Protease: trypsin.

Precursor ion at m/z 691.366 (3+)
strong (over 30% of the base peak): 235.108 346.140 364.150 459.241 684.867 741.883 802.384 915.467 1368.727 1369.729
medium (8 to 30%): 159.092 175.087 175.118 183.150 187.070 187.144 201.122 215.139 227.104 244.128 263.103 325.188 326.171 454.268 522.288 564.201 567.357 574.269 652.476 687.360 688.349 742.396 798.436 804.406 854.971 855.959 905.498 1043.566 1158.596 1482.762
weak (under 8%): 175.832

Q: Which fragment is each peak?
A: 175.12 y1 +R | 459.24 y3 +FH | 574.27 y4 +D | 687.36 y5 +L | 802.38 y6 +D | 915.47 y7 +I | 1043.57 y8 +K | 522.29 y8²⁺ | 1158.60 y9 +D | 1368.73 y11 +PL | 684.87 y11²⁺ | 1482.76 y12 +N | 741.88 y12²⁺ | 798.44 y13²⁺ +L | 854.97 y14²⁺ +L | 905.50 y15²⁺ +T | 263.10 b2 +DF | 364.15 b3 +T | 346.14 b3-H2O | 235.11 a2 | 187.14 internal TL-CO | 215.14 internal TL | 244.13 internal DK | 325.19 internal LNP | 326.17 internal PLD | 454.27 internal PLDK | 1369.73 y11+i

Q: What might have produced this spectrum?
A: DFTLLNPLDKIDLDFHR
Estimated confidence: near certain, 99%
Runners-up: -

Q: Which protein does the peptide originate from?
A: Leu/Val/Ile amino-acid permease (BAP2, P38084), residues 560 to 576.

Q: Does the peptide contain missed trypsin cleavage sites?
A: Count: 1. Location: after K10.